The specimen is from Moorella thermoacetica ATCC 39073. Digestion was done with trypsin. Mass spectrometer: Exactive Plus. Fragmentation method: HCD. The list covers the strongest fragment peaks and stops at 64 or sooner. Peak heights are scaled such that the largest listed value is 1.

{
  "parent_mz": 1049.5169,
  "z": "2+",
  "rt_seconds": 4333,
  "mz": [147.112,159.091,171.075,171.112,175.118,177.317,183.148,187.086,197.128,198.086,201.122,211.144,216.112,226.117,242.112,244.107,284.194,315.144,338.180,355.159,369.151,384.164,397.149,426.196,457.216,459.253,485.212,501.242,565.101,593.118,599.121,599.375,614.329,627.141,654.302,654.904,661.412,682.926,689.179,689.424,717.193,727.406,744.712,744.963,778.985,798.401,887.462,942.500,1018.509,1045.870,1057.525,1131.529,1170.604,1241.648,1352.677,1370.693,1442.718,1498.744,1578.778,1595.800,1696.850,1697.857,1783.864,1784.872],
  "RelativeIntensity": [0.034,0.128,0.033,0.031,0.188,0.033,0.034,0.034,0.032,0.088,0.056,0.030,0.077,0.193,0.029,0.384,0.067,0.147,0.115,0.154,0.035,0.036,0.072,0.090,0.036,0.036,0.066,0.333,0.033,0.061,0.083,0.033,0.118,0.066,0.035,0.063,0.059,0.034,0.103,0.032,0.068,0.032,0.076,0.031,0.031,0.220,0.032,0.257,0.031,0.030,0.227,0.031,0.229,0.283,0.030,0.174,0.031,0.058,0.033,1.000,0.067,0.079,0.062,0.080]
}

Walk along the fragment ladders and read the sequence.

From precursor m/z 1049.5169 and charge 2+, the neutral mass comes to 2097.019 Da.

y-ion series, C-terminus onward, starting at 19.018 (water plus a proton):
y1 175.118: +156.100 = R
y2 338.180: +163.062 = Y
y3 501.242: +163.062 = Y
y4 614.329: +113.087 = L/I
y5 727.406: +113.077 = L/I
y7 942.500: +215.094 = possibly N + T, or Q + S
y8 1057.525: +115.025 = D
y9 1170.604: +113.079 = L/I
y10 1241.648: +71.044 = A
y11 1370.693: +129.045 = E
y12 1498.744: +128.051 = Q
y13 1595.800: +97.056 = P
y14 1696.850: +101.050 = T
y15 1783.864: +87.014 = S
Taking the last y ion from MH+ leaves 314.16 = possibly K + W

Stepping through the b ions from the N-terminus, beginning from a proton (1.007):
b2 244.107: +243.100 = possibly D + Q, or E + N, or G + W
b3 315.144: +71.037 = A

These steps get as far as <243.100>ASTPQEALD<215.094>LLYYR, leaving the gaps open. Mass does not tell L from I, so L stands for either.

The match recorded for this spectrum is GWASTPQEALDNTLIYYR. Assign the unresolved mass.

- GW: calculated 243.101, observed 243.100
- NT: calculated 215.091, observed 215.094
Calculated mass 2097.017 Da; observed 2097.019 Da.

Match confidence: 99%
What each peak is: imm. W 159.09; y1 175.12; a2 216.11; internal PQ 226.12; b2 244.11; b3 315.14; y2 338.18; internal PQE 355.16; b4-H2O 384.16; internal PQEA 426.20; b5-H2O 485.21; y3 501.24; y4 614.33; internal PQEALD 654.30; y5 727.41; y13^2+ 798.40; y7 942.50; y8 1057.53; y9 1170.60; y10 1241.65; y11-H2O 1352.68; y11 1370.69; y12 1498.74; y13-NH3 1578.78; y13 1595.80; y14 1696.85; y14 isotope 1697.86; y15 1783.86; y15 isotope 1784.87